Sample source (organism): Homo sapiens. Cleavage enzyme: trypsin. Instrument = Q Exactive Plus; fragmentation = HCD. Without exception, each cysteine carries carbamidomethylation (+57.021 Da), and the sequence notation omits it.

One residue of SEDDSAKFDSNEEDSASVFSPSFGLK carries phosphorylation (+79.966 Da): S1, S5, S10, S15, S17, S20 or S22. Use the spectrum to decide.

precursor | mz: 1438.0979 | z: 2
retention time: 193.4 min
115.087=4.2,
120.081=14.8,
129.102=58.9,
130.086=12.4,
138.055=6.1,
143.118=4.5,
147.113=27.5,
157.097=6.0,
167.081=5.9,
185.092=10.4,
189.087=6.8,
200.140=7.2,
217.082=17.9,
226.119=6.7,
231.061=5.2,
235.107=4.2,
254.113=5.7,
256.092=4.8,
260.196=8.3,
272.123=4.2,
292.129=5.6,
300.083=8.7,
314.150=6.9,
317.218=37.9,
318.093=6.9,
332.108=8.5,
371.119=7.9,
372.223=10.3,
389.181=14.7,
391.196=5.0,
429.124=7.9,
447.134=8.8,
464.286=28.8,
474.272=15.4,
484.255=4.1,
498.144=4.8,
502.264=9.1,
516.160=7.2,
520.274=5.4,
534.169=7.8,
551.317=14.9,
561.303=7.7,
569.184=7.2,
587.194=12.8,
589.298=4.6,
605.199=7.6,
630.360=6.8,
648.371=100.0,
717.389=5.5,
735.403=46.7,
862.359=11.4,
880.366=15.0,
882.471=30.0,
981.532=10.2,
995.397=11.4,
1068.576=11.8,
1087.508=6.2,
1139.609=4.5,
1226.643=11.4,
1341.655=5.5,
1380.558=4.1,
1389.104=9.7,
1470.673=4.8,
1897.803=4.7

Placement on S10 fits b5 at 534.169, b8 at 880.366 and b9 at 995.397; placement on S5 does not. The assignment to S10 agrees with y12 at 1226.643 and y13 at 1341.655, while the assignment to S15 does not. The ion evidence from y10 at 1068.576, y12 at 1226.643 and y13 at 1341.655 matches a modified S10 and not a modification on S17. The location is S10: SEDDSAKFDS[Phospho]NEEDSASVFSPSFGLK.

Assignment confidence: very strong, 98%
Peaks accounted for:
120.081	immonium F
129.102	y1-H2O
130.086	y1-NH3
147.113	y1
157.097	internal-SP-CO
167.081	internal-SP-H2O
185.092	internal-SP
189.087	a2
200.140	internal-AK
217.082	b2
231.061	internal-DD
235.107	internal-FS
254.113	internal-SPS-H2O
260.196	y2
272.123	internal-SPS
292.129	internal-SFG
300.083	internal-DDS-H2O
317.218	y3
318.093	internal-DDS
332.108	b3
389.181	internal-PSFG
391.196	internal-KFD
429.124	b4-H2O
447.134	b4
464.286	y4
502.264	internal-PSFGL
516.160	b5-H2O
534.169	b5
551.317	y5
587.194	b6-H2O
605.199	b6
630.360	y6-H2O
648.371	y6
717.389	y7-H2O
735.403	y7
862.359	b8-H2O
880.366	b8
882.471	y8
981.532	y9
995.397	b9
1068.576	y10
1139.609	y11
1226.643	y12
1341.655	y13
1389.104	precursor-H3PO4++